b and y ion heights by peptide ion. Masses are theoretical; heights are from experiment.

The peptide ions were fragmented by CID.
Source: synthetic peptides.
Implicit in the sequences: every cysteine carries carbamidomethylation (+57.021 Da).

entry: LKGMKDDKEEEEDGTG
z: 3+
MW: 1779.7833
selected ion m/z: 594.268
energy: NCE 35
mass/charge,RelativeIntensity,annotation
177.087,1.2,y2
215.628,3.6,b4^2+
234.108,1.2,y3
242.186,13.1,b2
337.189,3.6,b6^2+
394.702,6.0,b7^2+
430.248,2.4,b4
458.750,4.8,b8^2+
478.178,3.6,y5
497.204,1.2,y9^2+
523.271,6.0,b9^2+
554.717,100.0,y10^2+
587.792,9.5,b10^2+
607.221,1.2,y6
652.314,22.6,b11^2+
673.370,13.1,b6
676.278,3.6,y12^2+
716.835,42.9,b12^2+
736.263,1.2,y7
741.799,2.4,y13^2+
770.309,82.1,y14^2+
774.348,76.2,b13^2+
788.397,8.3,b7
802.859,97.6,b14^2+
834.357,4.8,y15^2+
853.383,81.0,b15^2+
916.492,3.6,b8
993.401,1.2,y9
END

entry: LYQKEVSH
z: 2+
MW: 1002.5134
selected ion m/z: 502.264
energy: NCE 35
mass/charge,RelativeIntensity,annotation
156.077,22.5,y1
243.109,20.0,y2
277.155,35.0,b2
342.177,18.8,y3
364.190,25.0,y6^2+
405.213,20.0,b3
424.729,30.0,b7^2+
445.722,93.8,y7^2+
471.220,40.0,y4
533.308,6.2,b4
599.315,73.7,y5
662.351,11.2,b5
727.373,100.0,y6
761.419,27.5,b6
848.451,43.8,b7
890.437,10.0,y7
END

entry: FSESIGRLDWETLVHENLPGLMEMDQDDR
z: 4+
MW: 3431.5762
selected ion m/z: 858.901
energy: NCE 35
mass/charge,RelativeIntensity,annotation
290.146,2.0,y2
390.153,2.0,y6^2+
405.173,3.0,y3
454.674,2.0,y7^2+
520.195,7.0,y8^2+
533.231,7.0,y4
576.737,1.0,y9^2+
648.258,32.0,y5
653.774,14.0,y11^2+
660.815,1.0,b11^2+
671.994,2.0,b17^3+
709.688,2.0,b18^3+
710.316,4.0,y12^2+
711.338,3.0,b12^2+
742.039,5.0,b19^3+
748.009,2.0,y19^3+
761.046,9.0,b20^3+
767.880,3.0,b13^2+
777.389,2.0,b7
779.299,32.0,y6
798.741,8.0,b21^3+
810.035,4.0,y20^3+
817.415,3.0,b14^2+
831.859,4.0,y14^2+
842.421,7.0,b22^3+
848.377,2.0,y21^3+
885.944,15.0,b15^2+
890.473,5.0,b8
900.388,3.0,y15^2+
908.341,27.0,y7
929.116,3.0,b24^3+
938.106,3.0,y23^3+
949.922,2.0,y16^2+
950.465,3.0,b16^2+
957.113,3.0,y24^3+
967.458,4.0,b25^3+
994.808,2.0,y25^3+
1005.500,3.0,b9
1006.464,2.0,y17^2+
1007.487,11.0,b17^2+
1010.144,4.0,b26^3+
1023.818,3.0,y26^3+
1039.382,15.0,y8
1048.486,3.0,b27^3+
1056.988,2.0,y18^2+
1064.029,100.0,b18^2+
1066.833,4.0,y27^3+
1086.829,4.0,b28^3+
1112.555,3.0,b19^2+
1121.509,2.0,y19^2+
1141.066,43.0,b20^2+
1191.579,1.0,b10
1197.608,63.0,b21^2+
1263.128,11.0,b22^2+
1327.650,11.0,b23^2+
1328.604,11.0,y22^2+
END